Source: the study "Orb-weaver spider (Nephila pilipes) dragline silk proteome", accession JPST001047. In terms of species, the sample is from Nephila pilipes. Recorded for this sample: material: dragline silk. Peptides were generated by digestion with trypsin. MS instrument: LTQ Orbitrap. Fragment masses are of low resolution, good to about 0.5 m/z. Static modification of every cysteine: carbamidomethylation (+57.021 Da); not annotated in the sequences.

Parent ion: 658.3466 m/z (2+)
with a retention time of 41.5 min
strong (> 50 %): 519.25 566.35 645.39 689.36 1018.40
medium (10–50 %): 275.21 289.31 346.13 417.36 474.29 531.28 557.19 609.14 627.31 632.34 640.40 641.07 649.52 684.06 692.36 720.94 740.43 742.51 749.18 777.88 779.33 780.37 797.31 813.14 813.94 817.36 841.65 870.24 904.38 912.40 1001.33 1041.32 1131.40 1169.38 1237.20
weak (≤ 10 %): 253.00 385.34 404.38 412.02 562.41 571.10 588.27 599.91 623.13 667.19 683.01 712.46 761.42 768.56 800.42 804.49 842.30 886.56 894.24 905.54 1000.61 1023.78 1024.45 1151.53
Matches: {"QGRWRIN(+0.98)EQK": "90%"}
Chemical formula: C56H90N20O17; Mass error: -0.5 ppm; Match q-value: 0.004; Protein: Uncharacterized protein (NPIL_581141, A0A8X6TCB0); Precursor neutral mass: 1314.679 Da
Matched peaks: 275.21: y2 | 519.25: y4 | 632.34: y5 | 649.52: parent-H2O++ | 667.19: b5-NH3 | 684.06: b5 | 779.33: b6-H2O | 780.37: b6-NH3 | 797.31: b6 | 894.24: b7-H2O | 912.40: b7 | 1024.45: b8-NH3 | 1041.32: b8 | 1151.53: b9-H2O | 1169.38: b9